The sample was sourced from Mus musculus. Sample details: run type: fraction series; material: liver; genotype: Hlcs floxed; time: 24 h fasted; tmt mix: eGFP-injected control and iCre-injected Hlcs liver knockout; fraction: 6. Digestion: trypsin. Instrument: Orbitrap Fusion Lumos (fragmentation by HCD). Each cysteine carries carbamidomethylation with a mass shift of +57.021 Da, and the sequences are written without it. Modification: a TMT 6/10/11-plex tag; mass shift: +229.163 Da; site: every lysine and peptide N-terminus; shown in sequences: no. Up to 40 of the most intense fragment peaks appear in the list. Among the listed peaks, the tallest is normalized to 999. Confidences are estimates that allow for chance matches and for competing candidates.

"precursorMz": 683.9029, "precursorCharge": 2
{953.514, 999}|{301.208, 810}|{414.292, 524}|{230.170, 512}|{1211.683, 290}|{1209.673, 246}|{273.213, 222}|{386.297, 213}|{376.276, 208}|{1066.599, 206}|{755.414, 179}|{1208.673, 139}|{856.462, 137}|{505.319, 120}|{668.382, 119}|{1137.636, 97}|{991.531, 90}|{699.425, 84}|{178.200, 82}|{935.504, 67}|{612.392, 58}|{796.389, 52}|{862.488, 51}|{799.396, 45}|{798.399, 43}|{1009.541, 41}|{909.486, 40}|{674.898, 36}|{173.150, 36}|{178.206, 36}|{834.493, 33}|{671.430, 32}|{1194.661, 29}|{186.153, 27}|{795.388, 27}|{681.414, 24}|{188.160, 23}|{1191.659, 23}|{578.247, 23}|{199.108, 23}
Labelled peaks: 376.276 = y1; 505.319 = y2; 668.382 = y3; 755.414 = y4; 856.462 = y5; 953.514 = y6; 1066.599 = y7; 301.208 = b1; 414.292 = b2; 612.392 = b4; 699.425 = b5; 862.488 = b6; 991.531 = b7; 935.504 = y6-18; 681.414 = b5-18; 273.213 = a1; 386.297 = a2; 671.430 = a5; 834.493 = a6; 674.898 = parent-18^2; 199.108 = internal PT; 578.247 = internal PTSYE; 230.170 = whole tag
Call: ALPTSYEK (confident, 99%)
Error: +0.2 ppm
Matched intensity: 79%
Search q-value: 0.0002
Protein: Complement component C9 (C9, P06683)
Position in protein: 323-330
Species: Mus musculus
Precursor neutral mass: 1365.791 Da
Stretches of unproven order: none